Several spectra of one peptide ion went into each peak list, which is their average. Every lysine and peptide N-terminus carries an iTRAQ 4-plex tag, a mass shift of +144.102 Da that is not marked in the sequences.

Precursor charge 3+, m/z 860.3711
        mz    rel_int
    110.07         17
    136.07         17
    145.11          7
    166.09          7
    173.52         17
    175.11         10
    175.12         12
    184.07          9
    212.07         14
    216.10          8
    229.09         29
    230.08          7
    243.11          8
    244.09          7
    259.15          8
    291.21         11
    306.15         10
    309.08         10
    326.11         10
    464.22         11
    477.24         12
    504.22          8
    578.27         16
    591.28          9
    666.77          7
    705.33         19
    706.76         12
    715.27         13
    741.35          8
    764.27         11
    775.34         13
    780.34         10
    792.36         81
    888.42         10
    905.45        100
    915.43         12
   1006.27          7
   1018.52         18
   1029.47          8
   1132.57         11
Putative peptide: SYS[Phospho]NSNNNNNNNIISNNSNTR (toss-up, 50%); alternatively S[Phospho]YSNSNNNNNNNIISNNSNTR (long shot, 30%); alternatively SYSNS[Phospho]NNNNNNNIISNNSNTR (long shot, 20%)
The peaks do not settle the modification site.
Ions assigned, assuming the first: 136.07 imm Y | 145.11 whole tag | 175.12 y1+ | 216.10 int. NT | 229.09 int. NN | 464.22 b3-H3PO4+ | 477.24 y4+ | 578.27 b4-H3PO4+ | 591.28 y5+ | 705.33 y6+ | 775.34 y7-NH3+ | 792.36 y7+ | 888.42 y8-NH3+ | 905.45 y8+ | 1018.52 y9+ | 1132.57 y10+

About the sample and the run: The sample was taken from Plasmodium falciparum. Fragmentation = HCD.